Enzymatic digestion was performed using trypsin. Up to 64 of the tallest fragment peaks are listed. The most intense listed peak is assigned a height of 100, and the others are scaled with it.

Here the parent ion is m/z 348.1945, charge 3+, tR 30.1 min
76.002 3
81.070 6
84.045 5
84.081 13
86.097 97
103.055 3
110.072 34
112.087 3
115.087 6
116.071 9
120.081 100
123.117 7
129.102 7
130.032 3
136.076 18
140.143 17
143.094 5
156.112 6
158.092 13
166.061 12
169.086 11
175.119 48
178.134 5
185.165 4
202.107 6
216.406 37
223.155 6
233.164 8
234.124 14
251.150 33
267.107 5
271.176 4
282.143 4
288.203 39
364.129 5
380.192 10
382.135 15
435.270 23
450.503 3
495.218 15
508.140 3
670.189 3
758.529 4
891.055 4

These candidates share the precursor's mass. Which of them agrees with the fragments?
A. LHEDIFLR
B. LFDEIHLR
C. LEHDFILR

It is A, LHEDIFLR. Match counts for b and y ions: 6 for A, 2 for B and 4 for C.

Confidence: 99%
Peaks accounted for: y(1) (175.119), y(2) (288.203), y(3) (435.270), b(2) (251.150), b(3) (380.192), b(4) (495.218), y(1)-NH3 (158.092), y(2)-NH3 (271.176), a(2) (223.155), int. HE (267.107), int. HED (382.135), imm E-H2O (84.045), imm L/I (86.097), imm H (110.072), imm R-NH3 (112.087), imm F (120.081)